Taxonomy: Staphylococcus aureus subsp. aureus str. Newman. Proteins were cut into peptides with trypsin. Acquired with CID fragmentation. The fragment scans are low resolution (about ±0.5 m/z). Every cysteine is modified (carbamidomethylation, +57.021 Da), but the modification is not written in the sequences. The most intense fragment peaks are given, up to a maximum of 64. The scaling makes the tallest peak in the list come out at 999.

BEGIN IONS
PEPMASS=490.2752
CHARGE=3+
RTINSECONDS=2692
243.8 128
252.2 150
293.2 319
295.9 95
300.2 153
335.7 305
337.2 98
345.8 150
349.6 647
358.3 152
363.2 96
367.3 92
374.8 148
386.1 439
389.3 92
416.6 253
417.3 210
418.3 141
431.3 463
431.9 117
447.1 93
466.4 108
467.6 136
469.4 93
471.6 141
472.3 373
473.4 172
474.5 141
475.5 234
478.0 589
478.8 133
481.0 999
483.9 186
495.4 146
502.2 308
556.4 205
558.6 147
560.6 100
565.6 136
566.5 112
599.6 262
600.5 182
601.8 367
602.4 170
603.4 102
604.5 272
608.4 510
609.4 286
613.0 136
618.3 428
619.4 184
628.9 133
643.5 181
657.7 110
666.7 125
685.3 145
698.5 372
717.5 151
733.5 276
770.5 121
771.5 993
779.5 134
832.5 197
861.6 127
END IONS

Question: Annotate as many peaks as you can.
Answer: 771.5 is y6; 349.6 is b6++; 608.4 is y5; 431.3 is b7++; 386.1 is y6++; 698.5 is b6; 502.2 is b4; 300.2 is b5++; 252.2 is y2; 495.4 is y4; 861.6 is b7; 389.3 is b3

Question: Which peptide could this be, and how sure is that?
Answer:
1) K(+8.01)HDIPVYINEPK(+8.01)	secure